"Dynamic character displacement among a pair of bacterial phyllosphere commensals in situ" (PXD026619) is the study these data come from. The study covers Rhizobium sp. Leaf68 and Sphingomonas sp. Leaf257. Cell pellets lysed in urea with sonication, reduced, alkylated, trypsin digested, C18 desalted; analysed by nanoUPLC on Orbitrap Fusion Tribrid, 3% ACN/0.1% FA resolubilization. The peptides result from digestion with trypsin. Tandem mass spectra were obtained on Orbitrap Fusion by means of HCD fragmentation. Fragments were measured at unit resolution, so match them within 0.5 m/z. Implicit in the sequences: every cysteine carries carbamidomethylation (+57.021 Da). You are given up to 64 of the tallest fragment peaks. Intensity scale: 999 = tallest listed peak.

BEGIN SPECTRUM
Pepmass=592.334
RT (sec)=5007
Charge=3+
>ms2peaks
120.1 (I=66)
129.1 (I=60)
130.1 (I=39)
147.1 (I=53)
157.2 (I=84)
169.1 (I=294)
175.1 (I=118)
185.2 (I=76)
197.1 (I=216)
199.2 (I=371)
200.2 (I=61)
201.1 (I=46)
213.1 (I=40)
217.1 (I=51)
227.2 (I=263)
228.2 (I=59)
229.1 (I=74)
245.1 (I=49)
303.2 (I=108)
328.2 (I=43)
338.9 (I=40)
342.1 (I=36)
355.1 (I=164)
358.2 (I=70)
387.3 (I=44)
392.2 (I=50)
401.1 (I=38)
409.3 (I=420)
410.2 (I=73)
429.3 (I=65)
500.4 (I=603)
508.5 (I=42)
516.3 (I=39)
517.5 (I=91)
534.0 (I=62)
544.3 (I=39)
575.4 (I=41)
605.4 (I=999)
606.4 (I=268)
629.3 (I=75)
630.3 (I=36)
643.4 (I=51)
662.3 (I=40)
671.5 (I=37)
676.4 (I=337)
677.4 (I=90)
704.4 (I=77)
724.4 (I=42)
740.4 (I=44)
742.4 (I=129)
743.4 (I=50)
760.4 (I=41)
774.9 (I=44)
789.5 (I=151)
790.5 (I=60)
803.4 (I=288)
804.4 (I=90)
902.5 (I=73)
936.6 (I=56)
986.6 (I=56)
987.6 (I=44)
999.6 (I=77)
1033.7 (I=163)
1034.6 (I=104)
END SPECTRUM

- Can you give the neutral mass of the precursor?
  It is 1773.980 Da, since (m/z − 1.00728) × 3 gives that value.

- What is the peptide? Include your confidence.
  LLVETDAPFLAPVPHR, 99%

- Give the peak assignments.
  120.1 -> immonium F, 157.2 -> y1-H2O, 175.1 -> y1, 199.2 -> a2, 227.2 -> b2, 303.2 -> y5++, 392.2 -> y3-NH3, 409.3 -> y3, 410.2 -> y3 13C, 517.5 -> y9++, 605.4 -> y5, 606.4 -> y5 13C, 643.4 -> a6, 671.5 -> b6, 676.4 -> y6, 677.4 -> y6 13C, 724.4 -> b7-H2O, 742.4 -> b7, 743.4 -> b7 13C, 774.9 -> y14++, 789.5 -> y7, 790.5 -> y7 13C, 936.6 -> y8, 986.6 -> b9, 987.6 -> b9 13C, 1033.7 -> y9, 1034.6 -> y9 13C

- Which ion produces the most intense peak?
  It is y5 at m/z 605.4: the last 5 residues (PVPHR), charge 1+.

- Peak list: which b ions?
  b2, b6, b7 and b9.